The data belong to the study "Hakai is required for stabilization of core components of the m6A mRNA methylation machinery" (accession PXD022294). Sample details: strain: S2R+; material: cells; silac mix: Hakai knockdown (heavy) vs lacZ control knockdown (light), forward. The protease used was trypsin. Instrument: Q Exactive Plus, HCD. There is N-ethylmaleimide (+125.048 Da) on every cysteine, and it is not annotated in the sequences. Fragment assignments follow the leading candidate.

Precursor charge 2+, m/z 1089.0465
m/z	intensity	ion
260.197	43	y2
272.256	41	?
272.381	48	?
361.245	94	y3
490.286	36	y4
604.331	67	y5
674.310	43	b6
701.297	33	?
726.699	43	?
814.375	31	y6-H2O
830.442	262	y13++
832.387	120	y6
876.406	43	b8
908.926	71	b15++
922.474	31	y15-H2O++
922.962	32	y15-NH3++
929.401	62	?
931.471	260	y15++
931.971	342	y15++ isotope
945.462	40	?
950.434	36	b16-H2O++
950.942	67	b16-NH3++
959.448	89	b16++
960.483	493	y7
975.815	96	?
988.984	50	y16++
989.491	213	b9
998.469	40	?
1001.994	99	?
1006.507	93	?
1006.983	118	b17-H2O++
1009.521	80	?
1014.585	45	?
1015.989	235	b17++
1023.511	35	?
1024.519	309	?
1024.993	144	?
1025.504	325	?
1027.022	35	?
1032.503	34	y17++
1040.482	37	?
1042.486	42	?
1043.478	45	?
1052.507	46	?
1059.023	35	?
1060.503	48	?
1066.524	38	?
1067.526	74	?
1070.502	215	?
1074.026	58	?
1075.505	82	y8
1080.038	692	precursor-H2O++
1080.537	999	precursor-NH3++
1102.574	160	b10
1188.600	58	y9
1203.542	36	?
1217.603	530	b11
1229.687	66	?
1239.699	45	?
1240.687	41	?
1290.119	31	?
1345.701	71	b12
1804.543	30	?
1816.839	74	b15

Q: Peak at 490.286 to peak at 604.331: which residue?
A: Gap of 114.045 observed, consistent with residue mass 114.043 for asparagine (N).

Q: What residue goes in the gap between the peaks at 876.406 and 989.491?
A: The gap amounts to 113.085; the matching residue is leucine or isoleucine (L/I) at residue mass 113.084.

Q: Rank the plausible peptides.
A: ISDSDRTTILDKCNETIK
How sure: 99%

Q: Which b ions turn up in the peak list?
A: b6, b8, b9, b10, b11, b12, b15, b16 and b17.